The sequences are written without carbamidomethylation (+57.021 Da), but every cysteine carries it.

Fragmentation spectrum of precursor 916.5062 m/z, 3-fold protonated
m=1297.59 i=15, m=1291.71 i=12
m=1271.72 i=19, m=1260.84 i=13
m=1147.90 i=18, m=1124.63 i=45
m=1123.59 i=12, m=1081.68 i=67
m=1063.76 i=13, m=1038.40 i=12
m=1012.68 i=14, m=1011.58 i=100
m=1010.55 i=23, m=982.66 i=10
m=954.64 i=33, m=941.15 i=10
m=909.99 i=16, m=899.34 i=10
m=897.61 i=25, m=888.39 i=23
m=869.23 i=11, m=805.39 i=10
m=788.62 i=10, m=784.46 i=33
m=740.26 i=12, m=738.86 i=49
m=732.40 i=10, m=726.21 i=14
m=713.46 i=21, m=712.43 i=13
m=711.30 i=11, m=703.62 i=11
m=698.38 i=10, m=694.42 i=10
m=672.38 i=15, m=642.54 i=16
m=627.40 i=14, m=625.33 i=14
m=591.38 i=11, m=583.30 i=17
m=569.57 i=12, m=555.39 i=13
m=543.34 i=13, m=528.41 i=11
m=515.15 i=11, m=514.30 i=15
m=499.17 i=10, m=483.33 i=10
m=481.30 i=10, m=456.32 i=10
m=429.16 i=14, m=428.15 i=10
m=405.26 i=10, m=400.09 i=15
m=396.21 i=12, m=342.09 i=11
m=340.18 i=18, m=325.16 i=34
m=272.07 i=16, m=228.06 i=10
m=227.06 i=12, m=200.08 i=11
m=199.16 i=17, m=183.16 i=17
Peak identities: 514.30 [y4], 713.46 [y6 +AQ], 784.46 [y7 +A], 954.64 [y9 +GL], 1011.58 [y10 +G], 1124.63 [y11 +I], 1271.72 [y12 +F], 583.30 [b5], 1010.55 [b10], 1081.68 [b11 +A], 1291.71 [b13 +PI], 703.62 [b14++ +N], 738.86 [b15++ +A], 869.23 [b17++ +FI], 625.33 [y5-NH3], 694.42 [b14-H2O++], 456.32 [a4], 555.39 [a5], 982.66 [b20++ or a10], 1012.68 [y10 M+1]
Rank 1: K(+8.01)LAYVAAGDLAPINAFIGGLAAQEVMK(+8.01)
How sure: confident, 98%
Mods: a heavy SILAC label on K1 and a heavy SILAC label on K27
Molecular formula: C113[13C]12H203N27[15N]4O35S
Calculated mass: 2746.5063 Da
Source protein: Ubiquitin-like modifier-activating enzyme 1 (UBA1, P22314)
Protein positions: 385-411
Order not fixed by the main ion series: K1-V5, A6-L10, P12-I13, G19-L20, A22-Q23, E24-K27

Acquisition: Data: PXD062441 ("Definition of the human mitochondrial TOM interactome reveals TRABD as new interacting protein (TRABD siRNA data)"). The sample under study is from Homo sapiens. Conditions of this sample: strain: HEK293 Flp-In T-REx; material: whole cell lysate; medium: SILAC DMEM high glucose with 10% dialyzed FBS; time: 72 h after siRNA transfection; silac mix: TRABD siRNA versus non-targeting siRNA. The proteins had been digested by trypsin. How were the spectra acquired? On Orbitrap Ascend, using HCD. Fragment m/z values are accurate only to about 0.5.